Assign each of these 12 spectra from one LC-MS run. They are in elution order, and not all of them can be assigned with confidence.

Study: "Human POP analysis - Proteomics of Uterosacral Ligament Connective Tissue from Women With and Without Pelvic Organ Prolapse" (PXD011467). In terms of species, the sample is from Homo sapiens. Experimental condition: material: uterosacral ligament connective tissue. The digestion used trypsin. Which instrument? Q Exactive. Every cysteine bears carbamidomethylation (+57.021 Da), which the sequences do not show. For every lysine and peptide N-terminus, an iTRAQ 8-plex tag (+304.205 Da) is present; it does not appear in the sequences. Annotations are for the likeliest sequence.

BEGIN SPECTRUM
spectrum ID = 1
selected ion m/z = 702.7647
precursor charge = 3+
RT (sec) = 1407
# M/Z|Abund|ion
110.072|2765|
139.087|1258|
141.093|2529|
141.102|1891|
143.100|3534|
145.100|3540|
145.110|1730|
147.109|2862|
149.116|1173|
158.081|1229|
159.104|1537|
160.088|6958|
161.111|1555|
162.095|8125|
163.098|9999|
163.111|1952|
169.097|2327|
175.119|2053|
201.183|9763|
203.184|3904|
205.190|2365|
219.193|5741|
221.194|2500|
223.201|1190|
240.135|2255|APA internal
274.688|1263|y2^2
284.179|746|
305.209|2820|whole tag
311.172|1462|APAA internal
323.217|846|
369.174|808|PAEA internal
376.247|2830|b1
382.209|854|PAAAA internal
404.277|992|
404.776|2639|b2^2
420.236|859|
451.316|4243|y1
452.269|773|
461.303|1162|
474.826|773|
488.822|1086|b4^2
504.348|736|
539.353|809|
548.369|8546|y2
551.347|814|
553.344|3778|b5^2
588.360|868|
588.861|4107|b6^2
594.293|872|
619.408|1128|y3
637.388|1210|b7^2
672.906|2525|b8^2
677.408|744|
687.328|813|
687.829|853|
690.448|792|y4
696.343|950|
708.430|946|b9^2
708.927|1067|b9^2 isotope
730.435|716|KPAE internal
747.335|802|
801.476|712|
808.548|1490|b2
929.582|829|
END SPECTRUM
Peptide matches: {"AKPAEAPAAAAPK with an M+1 precursor": "99%"}
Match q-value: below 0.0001; Taxon: Homo sapiens; Neutral mass: 2105.272 Da (M+1 peak)

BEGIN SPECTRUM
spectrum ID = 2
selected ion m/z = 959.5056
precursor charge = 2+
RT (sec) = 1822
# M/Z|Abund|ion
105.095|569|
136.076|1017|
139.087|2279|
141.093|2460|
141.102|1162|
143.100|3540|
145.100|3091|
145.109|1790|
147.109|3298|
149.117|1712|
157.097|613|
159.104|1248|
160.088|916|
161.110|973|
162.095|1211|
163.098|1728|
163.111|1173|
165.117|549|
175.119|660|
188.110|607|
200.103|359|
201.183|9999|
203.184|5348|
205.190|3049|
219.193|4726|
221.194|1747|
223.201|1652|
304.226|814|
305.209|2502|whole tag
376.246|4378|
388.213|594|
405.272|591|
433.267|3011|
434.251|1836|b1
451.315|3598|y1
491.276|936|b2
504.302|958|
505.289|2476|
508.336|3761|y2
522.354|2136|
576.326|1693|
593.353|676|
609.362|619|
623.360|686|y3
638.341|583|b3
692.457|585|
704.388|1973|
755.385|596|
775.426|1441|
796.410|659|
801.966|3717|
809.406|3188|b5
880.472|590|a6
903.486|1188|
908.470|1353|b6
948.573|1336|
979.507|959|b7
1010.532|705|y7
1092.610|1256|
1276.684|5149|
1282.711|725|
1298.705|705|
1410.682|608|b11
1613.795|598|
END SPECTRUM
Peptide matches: {"Q(+0.98)GFGNVATNTDGK": "98%"}
Taxon: Homo sapiens; Neutral mass: 1916.997 Da

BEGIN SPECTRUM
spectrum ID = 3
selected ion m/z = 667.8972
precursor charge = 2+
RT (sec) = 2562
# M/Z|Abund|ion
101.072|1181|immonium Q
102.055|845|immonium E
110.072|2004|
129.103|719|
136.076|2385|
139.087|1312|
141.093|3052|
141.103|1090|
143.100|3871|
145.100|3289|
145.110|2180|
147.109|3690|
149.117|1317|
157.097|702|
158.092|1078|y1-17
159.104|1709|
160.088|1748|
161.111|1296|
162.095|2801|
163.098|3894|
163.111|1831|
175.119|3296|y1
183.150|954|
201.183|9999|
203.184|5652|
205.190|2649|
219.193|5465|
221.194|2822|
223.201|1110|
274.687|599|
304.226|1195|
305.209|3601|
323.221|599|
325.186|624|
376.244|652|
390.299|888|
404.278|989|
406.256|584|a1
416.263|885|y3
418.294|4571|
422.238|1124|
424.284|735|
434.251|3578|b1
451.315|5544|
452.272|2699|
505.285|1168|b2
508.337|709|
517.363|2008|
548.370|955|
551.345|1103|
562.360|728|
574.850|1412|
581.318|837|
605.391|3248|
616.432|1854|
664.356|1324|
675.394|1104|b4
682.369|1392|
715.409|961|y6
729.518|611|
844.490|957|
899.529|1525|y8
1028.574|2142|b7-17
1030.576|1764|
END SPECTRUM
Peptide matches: {"EALGLEQLR with an M+2 precursor": "75%"}
Neutral mass: 1333.780 Da (M+2 peak)

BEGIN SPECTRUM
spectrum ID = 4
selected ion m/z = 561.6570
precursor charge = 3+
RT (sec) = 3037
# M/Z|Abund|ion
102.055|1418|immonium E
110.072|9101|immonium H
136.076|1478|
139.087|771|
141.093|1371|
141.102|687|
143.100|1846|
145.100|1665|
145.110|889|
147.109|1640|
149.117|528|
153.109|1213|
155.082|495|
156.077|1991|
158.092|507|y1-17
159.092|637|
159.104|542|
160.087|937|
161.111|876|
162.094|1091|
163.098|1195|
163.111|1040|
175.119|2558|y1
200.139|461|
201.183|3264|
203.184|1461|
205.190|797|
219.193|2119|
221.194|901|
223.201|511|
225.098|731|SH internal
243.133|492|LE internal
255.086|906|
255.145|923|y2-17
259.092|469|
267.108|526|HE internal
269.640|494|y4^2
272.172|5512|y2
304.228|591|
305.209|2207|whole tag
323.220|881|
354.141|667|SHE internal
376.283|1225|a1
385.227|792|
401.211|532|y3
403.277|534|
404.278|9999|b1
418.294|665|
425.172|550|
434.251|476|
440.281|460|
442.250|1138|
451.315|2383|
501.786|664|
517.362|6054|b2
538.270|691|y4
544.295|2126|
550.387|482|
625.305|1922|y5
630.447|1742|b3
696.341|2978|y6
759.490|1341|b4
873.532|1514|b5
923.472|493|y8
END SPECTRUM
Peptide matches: {"VILENIASHEPR with an M+1 precursor": "99%"}
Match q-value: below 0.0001; Taxon: Homo sapiens; Neutral mass: 1681.949 Da (M+1 peak)

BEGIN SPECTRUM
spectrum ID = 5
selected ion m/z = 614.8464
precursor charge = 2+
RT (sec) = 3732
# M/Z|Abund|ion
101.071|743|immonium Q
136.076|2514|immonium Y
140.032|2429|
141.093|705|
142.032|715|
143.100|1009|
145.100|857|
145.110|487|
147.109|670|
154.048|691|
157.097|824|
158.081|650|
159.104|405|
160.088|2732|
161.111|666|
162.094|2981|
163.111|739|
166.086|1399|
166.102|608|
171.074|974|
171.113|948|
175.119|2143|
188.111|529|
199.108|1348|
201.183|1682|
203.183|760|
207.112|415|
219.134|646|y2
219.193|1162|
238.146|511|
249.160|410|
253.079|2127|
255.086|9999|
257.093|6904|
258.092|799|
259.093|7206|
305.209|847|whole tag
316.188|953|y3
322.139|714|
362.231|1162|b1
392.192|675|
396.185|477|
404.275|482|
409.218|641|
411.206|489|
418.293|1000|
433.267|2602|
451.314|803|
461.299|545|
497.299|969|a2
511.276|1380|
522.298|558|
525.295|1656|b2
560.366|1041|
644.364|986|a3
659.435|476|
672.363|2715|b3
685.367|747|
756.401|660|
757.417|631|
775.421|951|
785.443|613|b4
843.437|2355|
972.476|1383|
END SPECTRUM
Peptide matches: {"GYFIQPTV": "65%"}
Neutral mass: 1227.678 Da

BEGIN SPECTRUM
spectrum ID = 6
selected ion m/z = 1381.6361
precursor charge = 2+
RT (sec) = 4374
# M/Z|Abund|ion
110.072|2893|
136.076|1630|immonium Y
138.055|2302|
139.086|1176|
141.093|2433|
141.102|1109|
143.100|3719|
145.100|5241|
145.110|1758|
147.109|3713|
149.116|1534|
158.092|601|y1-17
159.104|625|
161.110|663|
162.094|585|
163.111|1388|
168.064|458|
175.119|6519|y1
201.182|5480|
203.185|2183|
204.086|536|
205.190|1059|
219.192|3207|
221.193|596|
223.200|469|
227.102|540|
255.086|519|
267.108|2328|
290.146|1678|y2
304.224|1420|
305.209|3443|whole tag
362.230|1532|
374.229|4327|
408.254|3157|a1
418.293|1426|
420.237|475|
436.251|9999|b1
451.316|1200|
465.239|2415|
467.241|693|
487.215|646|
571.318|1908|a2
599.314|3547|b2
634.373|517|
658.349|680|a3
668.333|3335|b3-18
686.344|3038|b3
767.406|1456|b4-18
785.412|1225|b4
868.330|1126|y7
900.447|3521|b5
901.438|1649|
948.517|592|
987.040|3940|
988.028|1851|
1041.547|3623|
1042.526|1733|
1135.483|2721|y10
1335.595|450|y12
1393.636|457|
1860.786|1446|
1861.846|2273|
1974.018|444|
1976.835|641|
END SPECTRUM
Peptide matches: {"MYSVN(+0.98)GYTFGSLPGLSMCAEDR with an M+2 precursor": "90%"}
Taxon: Homo sapiens; Neutral mass: 2761.258 Da (M+2 peak)

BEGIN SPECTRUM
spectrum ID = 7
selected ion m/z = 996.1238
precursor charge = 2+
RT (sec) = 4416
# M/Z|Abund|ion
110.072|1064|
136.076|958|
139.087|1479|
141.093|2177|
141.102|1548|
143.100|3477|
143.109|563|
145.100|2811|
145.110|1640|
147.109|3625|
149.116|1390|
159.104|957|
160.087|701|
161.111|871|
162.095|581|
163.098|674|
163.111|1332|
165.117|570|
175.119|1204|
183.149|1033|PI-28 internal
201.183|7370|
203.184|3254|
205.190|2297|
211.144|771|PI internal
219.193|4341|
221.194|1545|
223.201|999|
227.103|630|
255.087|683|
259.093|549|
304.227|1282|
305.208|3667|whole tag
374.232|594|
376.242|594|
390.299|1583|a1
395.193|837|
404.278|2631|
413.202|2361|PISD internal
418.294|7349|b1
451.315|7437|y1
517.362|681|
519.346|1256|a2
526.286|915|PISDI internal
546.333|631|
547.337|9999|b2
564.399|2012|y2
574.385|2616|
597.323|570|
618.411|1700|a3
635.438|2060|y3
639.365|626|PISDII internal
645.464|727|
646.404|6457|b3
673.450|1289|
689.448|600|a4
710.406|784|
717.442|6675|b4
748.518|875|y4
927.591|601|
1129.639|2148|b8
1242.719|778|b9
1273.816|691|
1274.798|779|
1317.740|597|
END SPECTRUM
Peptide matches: {"LEVAPISDIIAIK with an M+1 precursor": "99%"}
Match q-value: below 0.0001; Taxon: Homo sapiens; Neutral mass: 1990.233 Da (M+1 peak)

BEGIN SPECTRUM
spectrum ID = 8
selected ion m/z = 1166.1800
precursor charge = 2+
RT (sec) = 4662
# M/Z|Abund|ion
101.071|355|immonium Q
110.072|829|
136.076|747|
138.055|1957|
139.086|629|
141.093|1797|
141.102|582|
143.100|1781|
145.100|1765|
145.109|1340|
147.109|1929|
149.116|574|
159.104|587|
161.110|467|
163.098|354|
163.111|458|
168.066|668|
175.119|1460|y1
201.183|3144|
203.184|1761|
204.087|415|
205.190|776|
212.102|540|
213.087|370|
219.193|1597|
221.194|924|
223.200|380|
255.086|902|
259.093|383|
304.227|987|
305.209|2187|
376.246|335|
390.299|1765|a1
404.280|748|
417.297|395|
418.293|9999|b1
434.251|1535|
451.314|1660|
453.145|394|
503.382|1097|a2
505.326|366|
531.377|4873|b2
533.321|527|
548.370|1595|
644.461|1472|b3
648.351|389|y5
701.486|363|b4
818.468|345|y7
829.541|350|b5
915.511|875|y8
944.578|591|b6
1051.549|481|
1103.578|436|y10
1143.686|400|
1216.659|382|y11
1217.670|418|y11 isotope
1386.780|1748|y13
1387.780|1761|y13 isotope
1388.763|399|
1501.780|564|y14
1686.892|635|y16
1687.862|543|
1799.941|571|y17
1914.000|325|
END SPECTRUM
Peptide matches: {"LIIGQN(+0.98)GILSTPAVSCIIR with an M+1 precursor": "90%"}
Taxon: Homo sapiens; Neutral mass: 2330.345 Da (M+1 peak)

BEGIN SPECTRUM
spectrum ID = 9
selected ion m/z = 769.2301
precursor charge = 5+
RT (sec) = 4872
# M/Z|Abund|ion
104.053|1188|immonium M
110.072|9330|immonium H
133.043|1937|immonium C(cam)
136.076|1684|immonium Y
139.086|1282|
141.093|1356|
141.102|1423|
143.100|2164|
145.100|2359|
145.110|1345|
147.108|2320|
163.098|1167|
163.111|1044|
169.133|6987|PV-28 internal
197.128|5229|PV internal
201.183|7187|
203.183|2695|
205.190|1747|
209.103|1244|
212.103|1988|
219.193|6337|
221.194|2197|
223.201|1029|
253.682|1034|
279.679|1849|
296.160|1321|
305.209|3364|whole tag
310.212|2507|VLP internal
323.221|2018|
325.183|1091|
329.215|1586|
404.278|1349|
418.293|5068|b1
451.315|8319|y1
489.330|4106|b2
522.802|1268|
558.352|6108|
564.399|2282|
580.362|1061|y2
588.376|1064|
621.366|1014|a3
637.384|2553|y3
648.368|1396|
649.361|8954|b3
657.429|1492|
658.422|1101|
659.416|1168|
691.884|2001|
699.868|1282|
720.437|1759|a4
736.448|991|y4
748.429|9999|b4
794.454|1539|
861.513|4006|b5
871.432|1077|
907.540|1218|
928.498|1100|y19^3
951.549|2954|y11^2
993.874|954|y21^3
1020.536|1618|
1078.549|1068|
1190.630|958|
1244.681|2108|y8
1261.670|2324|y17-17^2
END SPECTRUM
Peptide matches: {"IACVLPVLMDGIQSHPQKPFYTVGEK with an M+2 precursor": "85%"}
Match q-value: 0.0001; Taxon: Homo sapiens; Neutral mass: 3841.114 Da (M+2 peak)

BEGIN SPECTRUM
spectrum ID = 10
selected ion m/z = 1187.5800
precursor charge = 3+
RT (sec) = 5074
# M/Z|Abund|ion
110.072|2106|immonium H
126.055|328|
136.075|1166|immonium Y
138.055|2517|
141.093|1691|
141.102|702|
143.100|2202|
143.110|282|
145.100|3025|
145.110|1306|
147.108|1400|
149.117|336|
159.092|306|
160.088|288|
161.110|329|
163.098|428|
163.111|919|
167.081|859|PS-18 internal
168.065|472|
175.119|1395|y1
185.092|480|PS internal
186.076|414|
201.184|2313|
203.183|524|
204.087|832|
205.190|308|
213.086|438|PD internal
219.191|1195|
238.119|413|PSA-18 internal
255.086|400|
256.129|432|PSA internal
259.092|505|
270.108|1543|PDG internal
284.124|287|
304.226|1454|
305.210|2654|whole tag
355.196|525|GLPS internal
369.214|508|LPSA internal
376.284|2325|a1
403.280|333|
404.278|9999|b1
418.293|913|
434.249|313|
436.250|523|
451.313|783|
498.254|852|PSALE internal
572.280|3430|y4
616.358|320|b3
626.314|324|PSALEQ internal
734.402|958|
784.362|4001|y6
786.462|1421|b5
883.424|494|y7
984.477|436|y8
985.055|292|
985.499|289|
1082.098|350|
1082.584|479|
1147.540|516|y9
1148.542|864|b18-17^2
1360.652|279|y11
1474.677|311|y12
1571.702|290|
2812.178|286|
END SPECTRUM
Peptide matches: {"VPDGLPSALEQLYMEHNNVYTVPDSYFR with an M+2 precursor": "35%", "VPDGLPSALEQ(+0.98)LYMEHNNVYTVPDSYFR with an M+1 precursor": "35%", "VPDGLPSALEQLYMEHN(+0.98)NVYTVPDSYFR with an M+1 precursor": "15%"}
The 1 Da shift has two readings: isotope or deamidation.
Taxon: Homo sapiens; Neutral mass: 3559.718 Da (M+2 peak)

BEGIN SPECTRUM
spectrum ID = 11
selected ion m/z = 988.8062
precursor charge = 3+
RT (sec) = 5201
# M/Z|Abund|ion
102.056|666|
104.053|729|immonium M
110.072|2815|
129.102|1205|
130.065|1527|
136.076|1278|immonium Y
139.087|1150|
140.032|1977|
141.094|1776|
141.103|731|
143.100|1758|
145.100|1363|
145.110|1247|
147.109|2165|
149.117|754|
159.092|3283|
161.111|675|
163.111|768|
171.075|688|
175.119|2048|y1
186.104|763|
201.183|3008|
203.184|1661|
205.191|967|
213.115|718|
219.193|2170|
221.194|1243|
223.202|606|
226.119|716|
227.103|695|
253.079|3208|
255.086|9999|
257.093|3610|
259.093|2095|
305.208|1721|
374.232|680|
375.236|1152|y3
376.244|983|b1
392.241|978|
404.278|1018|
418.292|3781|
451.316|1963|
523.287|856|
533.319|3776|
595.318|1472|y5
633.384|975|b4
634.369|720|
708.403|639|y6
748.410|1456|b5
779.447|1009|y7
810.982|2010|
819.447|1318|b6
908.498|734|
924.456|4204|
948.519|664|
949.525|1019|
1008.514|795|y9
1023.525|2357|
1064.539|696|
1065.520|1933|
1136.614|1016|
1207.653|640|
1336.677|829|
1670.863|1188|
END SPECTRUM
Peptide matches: {"ASAVDAM(+15.99)DFINDATDVNDALGYVTR": "90%"}
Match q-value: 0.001; Taxon: Homo sapiens; Neutral mass: 2963.397 Da

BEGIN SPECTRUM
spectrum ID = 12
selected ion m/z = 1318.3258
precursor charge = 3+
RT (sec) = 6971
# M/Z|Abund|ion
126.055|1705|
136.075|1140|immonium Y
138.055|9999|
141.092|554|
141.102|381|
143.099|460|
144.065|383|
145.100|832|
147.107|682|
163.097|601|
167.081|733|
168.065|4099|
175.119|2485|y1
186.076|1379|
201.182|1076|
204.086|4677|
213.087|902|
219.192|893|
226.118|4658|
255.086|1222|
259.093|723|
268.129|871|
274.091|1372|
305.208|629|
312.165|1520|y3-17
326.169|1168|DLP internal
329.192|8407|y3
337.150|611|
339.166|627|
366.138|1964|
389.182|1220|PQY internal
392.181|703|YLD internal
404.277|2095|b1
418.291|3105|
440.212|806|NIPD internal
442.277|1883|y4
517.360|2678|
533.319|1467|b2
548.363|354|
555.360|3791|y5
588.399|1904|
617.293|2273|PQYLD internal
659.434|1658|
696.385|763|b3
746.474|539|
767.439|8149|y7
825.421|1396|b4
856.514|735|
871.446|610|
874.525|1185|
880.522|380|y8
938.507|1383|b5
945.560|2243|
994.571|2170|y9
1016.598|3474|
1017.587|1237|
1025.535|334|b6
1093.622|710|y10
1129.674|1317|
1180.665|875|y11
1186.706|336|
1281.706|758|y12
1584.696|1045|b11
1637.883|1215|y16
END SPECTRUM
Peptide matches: {"VEYELSEEGDEPQYLDLPSTATSVNIPDLLPGR with an M+2 precursor": "95%"}
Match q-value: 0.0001; Taxon: Homo sapiens; Neutral mass: 3951.956 Da (M+2 peak)